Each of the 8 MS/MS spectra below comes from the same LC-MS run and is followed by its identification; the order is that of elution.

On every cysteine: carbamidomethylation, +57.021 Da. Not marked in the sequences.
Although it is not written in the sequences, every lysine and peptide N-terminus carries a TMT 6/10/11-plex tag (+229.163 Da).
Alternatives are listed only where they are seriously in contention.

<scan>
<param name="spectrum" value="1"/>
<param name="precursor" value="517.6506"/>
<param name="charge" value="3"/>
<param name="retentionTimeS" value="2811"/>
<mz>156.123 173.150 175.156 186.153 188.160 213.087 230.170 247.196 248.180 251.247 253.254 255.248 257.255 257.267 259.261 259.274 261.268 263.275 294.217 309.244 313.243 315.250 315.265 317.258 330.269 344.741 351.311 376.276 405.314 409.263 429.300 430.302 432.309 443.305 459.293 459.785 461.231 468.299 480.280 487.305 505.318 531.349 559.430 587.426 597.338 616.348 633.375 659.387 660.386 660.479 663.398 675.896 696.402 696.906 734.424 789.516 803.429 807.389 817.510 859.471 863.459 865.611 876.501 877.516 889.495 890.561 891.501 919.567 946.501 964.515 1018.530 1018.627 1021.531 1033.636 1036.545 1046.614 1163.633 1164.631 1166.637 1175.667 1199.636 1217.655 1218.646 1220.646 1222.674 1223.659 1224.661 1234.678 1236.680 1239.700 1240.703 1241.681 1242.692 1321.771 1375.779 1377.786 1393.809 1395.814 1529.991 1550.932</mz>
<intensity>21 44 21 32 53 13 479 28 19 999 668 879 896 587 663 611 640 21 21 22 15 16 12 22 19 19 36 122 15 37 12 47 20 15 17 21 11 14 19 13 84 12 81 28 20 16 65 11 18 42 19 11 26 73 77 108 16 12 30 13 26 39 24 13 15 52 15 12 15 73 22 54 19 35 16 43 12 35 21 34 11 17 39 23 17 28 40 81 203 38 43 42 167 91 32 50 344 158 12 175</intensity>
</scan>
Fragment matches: 376.276 [y1 +K], 505.318 [y2 +E], 863.459 [y5 +TQE], 964.515 [y6 +T], 587.426 [b1 +K], 294.217 [b1^2+], 344.741 [b2^2+ +T], 789.516 [b3 +T], 459.293 [b4^2+ +Q], 1046.614 [b5 +E], 1175.667 [b6 +E], 487.305 [y2-H2O], 616.348 [y3-H2O], 946.501 [y6-H2O], 559.430 [a1], 660.479 [a2], 1018.627 [a5], 1550.932 [precursor], 230.170 [cleaved tag]
Match: KTTQEEK
Match confidence: probable, 90%
Bond coverage: 6 of 6

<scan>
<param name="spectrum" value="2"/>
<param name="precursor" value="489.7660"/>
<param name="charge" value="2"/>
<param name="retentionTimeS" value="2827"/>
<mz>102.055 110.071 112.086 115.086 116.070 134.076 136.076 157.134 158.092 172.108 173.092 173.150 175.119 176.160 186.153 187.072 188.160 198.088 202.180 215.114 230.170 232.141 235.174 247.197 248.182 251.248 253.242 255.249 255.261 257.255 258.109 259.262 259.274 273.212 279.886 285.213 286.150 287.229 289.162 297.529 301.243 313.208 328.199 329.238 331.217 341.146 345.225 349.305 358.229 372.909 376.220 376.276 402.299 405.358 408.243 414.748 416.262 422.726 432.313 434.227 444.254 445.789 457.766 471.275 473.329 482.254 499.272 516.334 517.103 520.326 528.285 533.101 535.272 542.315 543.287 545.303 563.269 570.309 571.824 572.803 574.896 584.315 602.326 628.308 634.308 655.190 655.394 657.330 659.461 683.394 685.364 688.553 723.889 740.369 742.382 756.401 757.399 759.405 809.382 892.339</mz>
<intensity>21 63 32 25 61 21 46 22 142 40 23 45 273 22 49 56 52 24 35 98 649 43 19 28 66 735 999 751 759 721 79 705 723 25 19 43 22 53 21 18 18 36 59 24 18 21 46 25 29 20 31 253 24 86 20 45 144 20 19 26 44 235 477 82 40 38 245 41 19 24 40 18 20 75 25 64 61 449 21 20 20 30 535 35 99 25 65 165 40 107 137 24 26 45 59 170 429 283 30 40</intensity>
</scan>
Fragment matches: 175.119 [y1 +R], 232.141 [y2 +G], 345.225 [y3 +L], 416.262 [y4 +A], 545.303 [y5 +E], 602.326 [y6 +G], 434.227 [b2 +M[Oxidation]G], 563.269 [b3 +E], 634.308 [b4 +A], 158.092 [y1-NH3], 215.114 [y2-NH3], 328.199 [y3-NH3], 584.315 [y6-H2O], 499.272 [b3-CH4SO], 570.309 [b4-CH4SO], 683.394 [b5-CH4SO], 535.272 [a3], 457.766 [precursor-CH4SO^2+], 102.055 [imm. E], 112.086 [imm. R-NH3], 230.170 [cleaved tag]
Match: M[Oxidation]GEALGR
Match confidence: probable, 90%
Bond coverage: 6 of 6
Protein's organism: Mytilus galloprovincialis

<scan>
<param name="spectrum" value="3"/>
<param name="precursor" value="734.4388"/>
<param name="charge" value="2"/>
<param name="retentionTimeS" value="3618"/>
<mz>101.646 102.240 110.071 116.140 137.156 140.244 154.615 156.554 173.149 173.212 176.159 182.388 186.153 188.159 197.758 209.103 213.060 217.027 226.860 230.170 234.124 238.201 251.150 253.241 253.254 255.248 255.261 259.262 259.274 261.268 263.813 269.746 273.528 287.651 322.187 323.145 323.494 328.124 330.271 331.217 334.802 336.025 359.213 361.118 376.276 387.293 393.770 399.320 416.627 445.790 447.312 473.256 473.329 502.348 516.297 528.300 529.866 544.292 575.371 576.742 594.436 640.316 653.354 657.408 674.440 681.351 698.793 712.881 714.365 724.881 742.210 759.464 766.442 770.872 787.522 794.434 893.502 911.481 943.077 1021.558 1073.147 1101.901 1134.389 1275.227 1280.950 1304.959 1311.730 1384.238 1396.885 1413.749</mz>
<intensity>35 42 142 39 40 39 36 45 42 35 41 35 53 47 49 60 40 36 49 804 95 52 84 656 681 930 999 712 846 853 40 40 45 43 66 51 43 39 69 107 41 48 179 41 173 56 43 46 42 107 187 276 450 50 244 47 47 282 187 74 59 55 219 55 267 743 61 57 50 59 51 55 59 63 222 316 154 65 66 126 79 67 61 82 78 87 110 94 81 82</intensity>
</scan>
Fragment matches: 376.276 [y1 +K], 447.312 [y2 +A], 575.371 [y3 +Q], 674.440 [y4 +V], 787.522 [y5 +L], 359.213 [b1 +E], 473.256 [b2 +N], 544.292 [b3 +A], 681.351 [b4 +H], 794.434 [b5 +L], 893.502 [b6 +V], 1021.558 [b7 +Q], 657.408 [y4-NH3], 331.217 [a1], 516.297 [a3], 653.354 [a4], 766.442 [a5], 322.187 [int. AHL], 323.145 [int. NAH], 110.071 [imm. H], 230.170 [cleaved tag]
Match: ENAHLVQAK
Match confidence: secure, 99%
Bond coverage: 8 of 8
Protein's organism: Mytilus galloprovincialis

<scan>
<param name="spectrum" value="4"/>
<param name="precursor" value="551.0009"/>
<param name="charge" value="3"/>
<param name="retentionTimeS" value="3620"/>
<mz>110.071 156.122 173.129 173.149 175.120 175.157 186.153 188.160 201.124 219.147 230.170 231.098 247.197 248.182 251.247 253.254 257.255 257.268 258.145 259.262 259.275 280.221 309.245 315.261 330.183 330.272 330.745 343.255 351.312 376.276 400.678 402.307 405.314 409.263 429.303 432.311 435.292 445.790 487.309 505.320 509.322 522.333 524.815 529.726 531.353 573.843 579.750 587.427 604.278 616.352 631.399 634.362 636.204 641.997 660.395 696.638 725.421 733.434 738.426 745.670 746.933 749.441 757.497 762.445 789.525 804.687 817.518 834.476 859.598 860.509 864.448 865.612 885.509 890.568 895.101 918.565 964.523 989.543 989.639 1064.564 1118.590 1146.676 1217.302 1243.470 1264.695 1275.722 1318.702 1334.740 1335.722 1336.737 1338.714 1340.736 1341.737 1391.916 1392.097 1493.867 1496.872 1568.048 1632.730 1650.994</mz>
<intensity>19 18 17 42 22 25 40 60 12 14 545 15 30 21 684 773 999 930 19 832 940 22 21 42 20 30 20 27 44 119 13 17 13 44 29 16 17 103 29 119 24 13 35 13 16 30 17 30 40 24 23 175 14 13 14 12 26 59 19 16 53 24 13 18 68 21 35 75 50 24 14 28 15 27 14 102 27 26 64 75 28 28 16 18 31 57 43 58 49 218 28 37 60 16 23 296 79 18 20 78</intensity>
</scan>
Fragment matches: 376.276 [y1 +K], 505.320 [y2 +E], 634.362 [y3 +E], 733.434 [y4 +V], 834.476 [y5 +T], 1064.564 [y7 +TE], 587.427 [b1 +K], 817.518 [b3 +TE], 409.263 [b3^2+], 918.565 [b4 +T], 509.322 [b5^2+ +V], 1146.676 [b6 +E], 573.843 [b6^2+], 1275.722 [b7 +E], 487.309 [y2-H2O], 616.352 [y3-H2O], 789.525 [a3], 890.568 [a4], 1650.994 [precursor], 230.170 [cleaved tag]
Match: KTETVEEK
Match confidence: probable, 90%
Bond coverage: 6 of 7
Protein's organism: Mytilus galloprovincialis

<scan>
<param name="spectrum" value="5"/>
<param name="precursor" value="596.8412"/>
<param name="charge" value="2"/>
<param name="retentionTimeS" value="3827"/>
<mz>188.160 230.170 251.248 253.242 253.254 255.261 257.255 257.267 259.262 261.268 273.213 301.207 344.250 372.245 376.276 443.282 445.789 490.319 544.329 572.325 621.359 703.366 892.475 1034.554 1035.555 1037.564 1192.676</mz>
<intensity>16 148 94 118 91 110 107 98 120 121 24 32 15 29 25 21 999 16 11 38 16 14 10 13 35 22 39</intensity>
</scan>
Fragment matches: 376.276 [y1 +K], 490.319 [y2 +N], 621.359 [y3 +M], 892.475 [y6 +AAE], 301.207 [b1 +A], 372.245 [b2 +A], 443.282 [b3 +A], 572.325 [b4 +E], 703.366 [b5 +M], 273.213 [a1], 344.250 [a2], 544.329 [a4], 1192.676 [precursor], 230.170 [cleaved tag]
Match: AAAEMNK
Match confidence: probable, 90%
Bond coverage: 6 of 6

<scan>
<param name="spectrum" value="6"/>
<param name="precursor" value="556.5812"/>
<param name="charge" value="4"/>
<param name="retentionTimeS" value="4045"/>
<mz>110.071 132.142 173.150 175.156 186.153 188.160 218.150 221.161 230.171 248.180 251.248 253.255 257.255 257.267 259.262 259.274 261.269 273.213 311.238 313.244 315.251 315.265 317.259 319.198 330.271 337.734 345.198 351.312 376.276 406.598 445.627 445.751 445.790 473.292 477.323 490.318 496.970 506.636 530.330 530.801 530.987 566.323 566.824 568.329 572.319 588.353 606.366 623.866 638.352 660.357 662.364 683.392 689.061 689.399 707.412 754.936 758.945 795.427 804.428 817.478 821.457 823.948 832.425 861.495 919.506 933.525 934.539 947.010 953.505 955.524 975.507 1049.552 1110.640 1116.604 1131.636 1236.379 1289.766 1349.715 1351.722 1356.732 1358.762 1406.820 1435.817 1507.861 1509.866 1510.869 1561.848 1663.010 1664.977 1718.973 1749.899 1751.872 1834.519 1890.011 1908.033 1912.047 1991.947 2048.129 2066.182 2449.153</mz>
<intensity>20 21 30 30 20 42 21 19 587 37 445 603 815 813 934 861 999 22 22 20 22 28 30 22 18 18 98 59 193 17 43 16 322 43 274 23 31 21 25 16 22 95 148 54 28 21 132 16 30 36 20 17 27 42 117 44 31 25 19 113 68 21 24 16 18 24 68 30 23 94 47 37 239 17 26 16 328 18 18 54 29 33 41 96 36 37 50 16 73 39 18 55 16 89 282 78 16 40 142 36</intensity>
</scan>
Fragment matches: 376.276 [y1 +K], 477.323 [y2 +T], 606.366 [y3 +E], 707.412 [y4 +T], 821.457 [y5 +N], 934.539 [y6 +I], 1406.820 [y8 +KD], 345.198 [b1 +D], 817.478 [b3 +KD], 1289.766 [b5 +KD], 758.945 [b7^2+ +IN], 588.353 [y3-H2O], 689.399 [y4-H2O], 804.428 [y5-NH3], 230.171 [cleaved tag]
Match: DKDKDINTETK
Match confidence: probable, 90%
Bond coverage: 8 of 10
Protein's organism: Mytilus galloprovincialis

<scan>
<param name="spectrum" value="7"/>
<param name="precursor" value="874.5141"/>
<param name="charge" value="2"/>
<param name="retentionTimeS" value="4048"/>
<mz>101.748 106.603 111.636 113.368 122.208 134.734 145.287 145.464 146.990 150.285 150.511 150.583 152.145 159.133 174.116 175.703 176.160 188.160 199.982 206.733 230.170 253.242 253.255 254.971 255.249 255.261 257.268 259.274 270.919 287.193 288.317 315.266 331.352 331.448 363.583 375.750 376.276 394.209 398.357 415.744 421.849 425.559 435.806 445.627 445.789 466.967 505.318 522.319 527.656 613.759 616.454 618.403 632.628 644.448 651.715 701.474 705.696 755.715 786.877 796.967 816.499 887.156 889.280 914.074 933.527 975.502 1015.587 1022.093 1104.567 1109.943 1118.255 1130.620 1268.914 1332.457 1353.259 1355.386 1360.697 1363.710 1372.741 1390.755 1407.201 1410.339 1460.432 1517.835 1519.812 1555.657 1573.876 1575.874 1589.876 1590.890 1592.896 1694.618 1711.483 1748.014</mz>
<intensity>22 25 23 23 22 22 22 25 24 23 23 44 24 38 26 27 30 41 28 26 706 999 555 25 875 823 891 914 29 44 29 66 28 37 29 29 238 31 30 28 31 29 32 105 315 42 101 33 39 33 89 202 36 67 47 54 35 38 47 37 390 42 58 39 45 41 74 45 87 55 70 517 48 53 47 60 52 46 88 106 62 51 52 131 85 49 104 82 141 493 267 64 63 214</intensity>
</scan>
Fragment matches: 376.276 [y1 +K], 505.318 [y2 +E], 618.403 [y3 +I], 1104.567 [y8], 287.193 [b1 +G], 644.448 [b2 +K], 701.474 [b3 +G], 816.499 [b4 +D], 1015.587 [b6 +AQ], 1130.620 [b7 +D], 1372.741 [b9 +IE], 616.454 [a2], 1748.014 [precursor], 230.170 [cleaved tag]
Match: GKGDAQDIEK
Match confidence: secure, 99%
Bond coverage: 8 of 9
Protein's organism: Mytilus galloprovincialis

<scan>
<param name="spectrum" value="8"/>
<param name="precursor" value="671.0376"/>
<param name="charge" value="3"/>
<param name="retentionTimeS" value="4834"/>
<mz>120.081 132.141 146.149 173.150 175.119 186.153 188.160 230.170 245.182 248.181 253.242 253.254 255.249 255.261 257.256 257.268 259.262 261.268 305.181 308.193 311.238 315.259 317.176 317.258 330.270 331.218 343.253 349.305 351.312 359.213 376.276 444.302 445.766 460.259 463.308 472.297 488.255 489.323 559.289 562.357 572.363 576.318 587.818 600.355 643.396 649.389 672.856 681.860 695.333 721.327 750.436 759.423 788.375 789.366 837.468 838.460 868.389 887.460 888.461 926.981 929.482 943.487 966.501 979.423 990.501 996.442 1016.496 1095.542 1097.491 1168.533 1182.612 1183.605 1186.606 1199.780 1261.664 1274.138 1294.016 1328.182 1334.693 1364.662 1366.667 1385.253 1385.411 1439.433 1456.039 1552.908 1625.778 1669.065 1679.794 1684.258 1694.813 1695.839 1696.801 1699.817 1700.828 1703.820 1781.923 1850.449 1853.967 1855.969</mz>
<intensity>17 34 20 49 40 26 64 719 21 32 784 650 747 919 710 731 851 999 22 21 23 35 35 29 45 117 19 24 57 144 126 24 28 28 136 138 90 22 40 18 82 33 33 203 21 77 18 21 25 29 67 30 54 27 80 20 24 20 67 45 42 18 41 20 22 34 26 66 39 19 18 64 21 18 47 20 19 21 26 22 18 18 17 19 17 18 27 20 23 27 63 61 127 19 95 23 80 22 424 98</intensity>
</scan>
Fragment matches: 376.276 [y1 +K], 463.308 [y2 +S], 649.389 [y3 +W], 750.436 [y4 +T], 837.468 [y5 +S], 966.501 [y6 +E], 1095.542 [y7 +E], 359.213 [b1 +E], 488.255 [b2 +E], 559.289 [b3 +A], 587.818 [b6^2+ +KEE], 1261.664 [b7 +S], 681.860 [b8^2+ +T], 672.856 [b8-H2O^2+], 331.218 [a1], 460.259 [a2], 230.170 [cleaved tag]
Match: EEAKEESTWSK
Match confidence: probable, 90%
Bond coverage: 10 of 10
Protein's organism: Mytilus galloprovincialis

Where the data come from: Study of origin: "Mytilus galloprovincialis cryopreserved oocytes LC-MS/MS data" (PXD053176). The specimen is from Mytilus galloprovincialis. Experimental condition: material: oocytes; multiplexed conditions: seawater control, DMSO 1.5 M, ethylene glycol 1.5 M, each cryoprotectant with flash freezing or monitored slow freezing; fraction: 4. Protein digestion was performed with trypsin. Spectrometer: LTQ Orbitrap Elite.